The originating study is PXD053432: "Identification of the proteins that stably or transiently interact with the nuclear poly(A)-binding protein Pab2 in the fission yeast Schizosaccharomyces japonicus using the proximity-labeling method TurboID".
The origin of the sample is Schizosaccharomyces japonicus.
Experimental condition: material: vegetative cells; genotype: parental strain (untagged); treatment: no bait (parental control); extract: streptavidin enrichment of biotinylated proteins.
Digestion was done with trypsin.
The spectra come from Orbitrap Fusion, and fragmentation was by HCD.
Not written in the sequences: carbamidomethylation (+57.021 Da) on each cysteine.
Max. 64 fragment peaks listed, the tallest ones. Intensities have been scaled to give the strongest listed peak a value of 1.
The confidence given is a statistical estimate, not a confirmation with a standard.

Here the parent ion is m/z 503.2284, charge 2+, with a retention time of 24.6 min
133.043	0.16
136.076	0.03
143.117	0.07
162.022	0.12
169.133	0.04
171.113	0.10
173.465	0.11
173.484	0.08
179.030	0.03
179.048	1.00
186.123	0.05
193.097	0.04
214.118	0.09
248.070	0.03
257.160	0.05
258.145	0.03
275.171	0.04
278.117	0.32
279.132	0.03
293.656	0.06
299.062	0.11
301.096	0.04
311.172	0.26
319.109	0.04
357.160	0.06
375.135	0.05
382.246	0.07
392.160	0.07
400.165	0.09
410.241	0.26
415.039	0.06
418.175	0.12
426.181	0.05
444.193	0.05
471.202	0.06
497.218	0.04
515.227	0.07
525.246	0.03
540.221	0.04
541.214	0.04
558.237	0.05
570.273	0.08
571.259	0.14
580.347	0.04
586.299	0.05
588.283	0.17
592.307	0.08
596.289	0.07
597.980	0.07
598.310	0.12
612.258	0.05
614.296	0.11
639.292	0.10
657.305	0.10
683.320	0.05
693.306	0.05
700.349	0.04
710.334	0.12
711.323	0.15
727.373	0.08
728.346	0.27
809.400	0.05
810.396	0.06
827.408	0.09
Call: VASCPVNVC
Conf.: firm
Molecular formula: C40H68N12O14S2; Error: +0.3 ppm; Bond coverage: 7 of 8; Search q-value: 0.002; Species: Schizosaccharomyces japonicus; Measured neutral mass: 1004.442 Da; Specificity: one end was not made by the enzyme; Order not fixed by the main ion series: V1-A2
Interpreted peaks: y1 = 179.048, y2 = 278.117, y3 = 392.160, y5 = 588.283, b2 = 171.113, b3 = 258.145, b4 = 418.175, b5 = 515.227, b6 = 614.296, b7 = 728.346, b8 = 827.408, y3-NH3 = 375.135, y5-NH3 = 571.259, b4-H2O = 400.165, b5-H2O = 497.218, b6-H2O = 596.289, b7-H2O = 710.334, b8-H2O = 809.400, a2 = 143.117, a6 = 586.299, a7 = 700.349, internal-VN-CO = 186.123, internal-VN = 214.118, internal-SC = 248.070, internal-ASC-H2O = 301.096, internal-PVN = 311.172, internal-ASC = 319.109, internal-CPV = 357.160, internal-PVNV = 410.241, internal-SCPV = 444.193, internal-CPVN = 471.202, immonium C(cam) = 133.043